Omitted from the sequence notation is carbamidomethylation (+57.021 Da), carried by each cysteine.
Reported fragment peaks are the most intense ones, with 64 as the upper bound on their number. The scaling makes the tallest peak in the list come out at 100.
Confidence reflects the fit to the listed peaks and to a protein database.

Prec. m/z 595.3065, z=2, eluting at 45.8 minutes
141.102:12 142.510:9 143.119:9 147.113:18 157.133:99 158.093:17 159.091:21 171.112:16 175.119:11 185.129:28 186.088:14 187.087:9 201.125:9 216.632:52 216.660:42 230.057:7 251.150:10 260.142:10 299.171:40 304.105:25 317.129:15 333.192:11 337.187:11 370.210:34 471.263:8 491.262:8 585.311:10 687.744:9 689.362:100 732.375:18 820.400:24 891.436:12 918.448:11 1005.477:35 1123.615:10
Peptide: AINAMPTSAWK
Est. probability: 99%
Lower-ranked matches: none found
Mods: none
Theoretical neutral mass: 1188.5961 Da
Error: +1.9 ppm
Intensity explained: 62%
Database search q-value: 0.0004
Measured neutral mass: 1188.598 Da
Residues whose order the peaks leave open: A1-I2, P6-T7, S8-A9
Assignments: 147.113 y1, 333.192 y2, 491.262 y4, 689.362 y6, 820.400 y7, 891.436 y8, 1005.477 y9, 185.129 b2, 299.171 b3, 370.210 b4, 157.133 a2, 158.093 internal-NA-CO, 186.088 internal-NA, 317.129 internal-NAM, 159.091 Imm-W

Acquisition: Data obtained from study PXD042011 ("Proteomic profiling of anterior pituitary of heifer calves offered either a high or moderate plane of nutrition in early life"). Organism(s): Bos taurus. Sample details: material: anterior pituitary; time: 21 weeks of age. The peptides result from digestion with trypsin. Spectra were acquired by HCD fragmentation; the instrument was Q Exactive HF.